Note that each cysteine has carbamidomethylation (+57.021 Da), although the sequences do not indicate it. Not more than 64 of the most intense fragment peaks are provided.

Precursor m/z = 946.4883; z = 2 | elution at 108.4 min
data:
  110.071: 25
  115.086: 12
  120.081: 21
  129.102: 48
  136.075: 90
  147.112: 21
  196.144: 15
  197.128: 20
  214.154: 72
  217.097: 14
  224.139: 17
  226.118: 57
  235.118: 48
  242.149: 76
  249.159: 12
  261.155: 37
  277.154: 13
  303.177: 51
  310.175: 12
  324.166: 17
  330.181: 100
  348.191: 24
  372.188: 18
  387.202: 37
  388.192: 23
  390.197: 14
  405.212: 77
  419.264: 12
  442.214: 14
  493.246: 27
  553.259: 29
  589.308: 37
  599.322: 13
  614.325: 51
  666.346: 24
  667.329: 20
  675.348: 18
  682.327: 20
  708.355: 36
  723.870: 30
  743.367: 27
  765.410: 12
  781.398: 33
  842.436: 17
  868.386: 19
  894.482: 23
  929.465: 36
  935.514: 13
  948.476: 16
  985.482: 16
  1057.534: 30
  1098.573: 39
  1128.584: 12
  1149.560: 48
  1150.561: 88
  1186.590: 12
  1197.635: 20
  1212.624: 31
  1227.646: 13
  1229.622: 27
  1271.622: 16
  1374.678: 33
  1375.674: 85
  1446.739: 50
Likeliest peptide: QIYLPQPALCPDSVYK
Confidence: near certain
Molecular formula: C87H134N20O25S | Precursor error: +3.7 ppm | Intensity explained: 30% | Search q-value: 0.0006 | Protein match: Discoidin domain-containing receptor 2 (Ddr2, Q62371) | Protein positions: 810-825 | Protein's organism: Mus musculus
Annotated peaks:
129.102 y1-H2O
136.075 immonium Y
147.112 y1
214.154 a2
224.139 b2-H2O
242.149 b2
310.175 y2
387.202 b3-H2O
405.212 b3
442.214 int PALC
708.355 y6
868.386 y7
1149.560 y10
1374.678 y12

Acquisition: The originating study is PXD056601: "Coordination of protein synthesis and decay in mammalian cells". The sample was sourced from Mus musculus. Proteolysis was carried out with trypsin. How were the spectra acquired? On Orbitrap Exploris 480, using HCD.